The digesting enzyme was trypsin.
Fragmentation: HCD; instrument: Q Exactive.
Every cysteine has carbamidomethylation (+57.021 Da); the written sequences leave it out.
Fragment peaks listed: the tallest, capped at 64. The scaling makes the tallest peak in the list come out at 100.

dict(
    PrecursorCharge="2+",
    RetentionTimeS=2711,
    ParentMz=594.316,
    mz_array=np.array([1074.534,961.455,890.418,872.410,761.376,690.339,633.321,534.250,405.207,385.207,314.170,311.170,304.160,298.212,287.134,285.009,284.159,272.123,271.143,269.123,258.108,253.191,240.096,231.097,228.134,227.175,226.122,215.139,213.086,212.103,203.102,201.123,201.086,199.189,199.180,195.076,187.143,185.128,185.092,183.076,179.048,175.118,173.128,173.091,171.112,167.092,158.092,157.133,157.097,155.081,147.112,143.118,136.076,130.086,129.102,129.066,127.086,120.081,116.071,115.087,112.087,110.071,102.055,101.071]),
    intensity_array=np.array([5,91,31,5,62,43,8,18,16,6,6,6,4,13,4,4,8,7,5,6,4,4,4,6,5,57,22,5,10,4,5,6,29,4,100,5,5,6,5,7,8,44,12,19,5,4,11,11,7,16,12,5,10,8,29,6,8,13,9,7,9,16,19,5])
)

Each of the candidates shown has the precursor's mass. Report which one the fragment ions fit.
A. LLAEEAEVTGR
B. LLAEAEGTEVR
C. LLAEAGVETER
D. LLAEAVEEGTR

Option: C; peptide: LLAEAGVETER.

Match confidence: 0.99
Fragment matches: [(101.07, "AG-CO internal"), (102.06, "immonium E"), (112.09, "immonium R-NH3"), (129.07, "AG internal"), (129.10, "GV-CO internal"), (157.10, "GV internal"), (157.13, "LA-CO internal"), (158.09, "y1-NH3"), (173.09, "AE-CO internal"), (175.12, "y1"), (183.08, "AE-H2O internal"), (185.13, "LA internal"), (199.18, "a2"), (201.09, "AE internal"), (203.10, "ET-CO internal"), (213.09, "ET-H2O internal"), (227.18, "b2"), (228.13, "AGV internal"), (231.10, "ET internal"), (240.10, "EAG-H2O internal"), (258.11, "EAG internal"), (272.12, "AEA internal"), (287.13, "y2-NH3"), (298.21, "b3"), (304.16, "y2"), (314.17, "LAE internal"), (385.21, "LAEA internal"), (405.21, "y3"), (534.25, "y4"), (633.32, "y5"), (690.34, "y6"), (761.38, "y7"), (872.41, "y8-H2O"), (890.42, "y8"), (961.46, "y9"), (1074.53, "y10")]